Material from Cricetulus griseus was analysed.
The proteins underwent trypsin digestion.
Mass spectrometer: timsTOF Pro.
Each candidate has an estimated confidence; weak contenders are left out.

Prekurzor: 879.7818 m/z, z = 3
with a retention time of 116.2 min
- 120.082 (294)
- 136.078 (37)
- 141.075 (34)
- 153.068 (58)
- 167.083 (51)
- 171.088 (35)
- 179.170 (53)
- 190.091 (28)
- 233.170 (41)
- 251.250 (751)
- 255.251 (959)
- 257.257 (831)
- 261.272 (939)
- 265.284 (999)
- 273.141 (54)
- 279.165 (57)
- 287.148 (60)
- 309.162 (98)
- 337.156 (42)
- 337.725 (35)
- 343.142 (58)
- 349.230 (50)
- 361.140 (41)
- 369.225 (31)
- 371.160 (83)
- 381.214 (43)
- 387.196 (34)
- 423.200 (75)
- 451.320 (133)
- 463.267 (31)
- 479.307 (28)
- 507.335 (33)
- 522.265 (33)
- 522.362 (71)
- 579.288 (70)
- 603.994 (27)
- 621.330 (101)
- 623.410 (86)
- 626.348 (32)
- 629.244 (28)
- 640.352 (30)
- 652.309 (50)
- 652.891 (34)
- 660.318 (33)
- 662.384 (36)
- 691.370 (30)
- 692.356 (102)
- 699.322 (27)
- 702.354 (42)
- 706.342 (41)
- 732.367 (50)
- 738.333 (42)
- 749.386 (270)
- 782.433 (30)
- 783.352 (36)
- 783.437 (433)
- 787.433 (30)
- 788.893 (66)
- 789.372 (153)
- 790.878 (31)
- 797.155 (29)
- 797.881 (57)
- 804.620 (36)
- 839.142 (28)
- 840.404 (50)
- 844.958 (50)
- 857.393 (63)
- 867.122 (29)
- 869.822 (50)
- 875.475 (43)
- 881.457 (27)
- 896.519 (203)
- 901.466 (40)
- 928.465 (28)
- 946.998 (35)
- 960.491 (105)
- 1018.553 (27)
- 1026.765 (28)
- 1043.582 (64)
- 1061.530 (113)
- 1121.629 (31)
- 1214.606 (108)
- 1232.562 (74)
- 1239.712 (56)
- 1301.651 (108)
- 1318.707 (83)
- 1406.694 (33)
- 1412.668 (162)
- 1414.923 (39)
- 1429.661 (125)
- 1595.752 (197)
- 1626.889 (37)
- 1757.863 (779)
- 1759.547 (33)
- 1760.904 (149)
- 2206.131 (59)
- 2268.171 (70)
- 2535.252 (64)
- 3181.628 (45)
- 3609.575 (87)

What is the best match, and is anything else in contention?
* [TMTpro]-MANAGPNTNGSQFFIC[Carbamidomethyl]TAK[TMTpro] (confidence 99%)

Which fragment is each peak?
[(451.320, "y1"), (522.362, "y2"), (623.410, "y3"), (783.437, "y4"), (896.519, "y5"), (1043.582, "y6"), (1318.707, "y8"), (621.330, "b3"), (749.386, "b5"), (960.491, "b7"), (1061.530, "b8"), (732.367, "b5-NH3"), (1214.606, "b10-H2O"), (1429.661, "b12-H2O"), (120.082, "immonium F")]

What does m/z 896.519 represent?
The peak at m/z 896.519 is the ion y5, which here means the last 5 residues (ICTAK), charge 1+.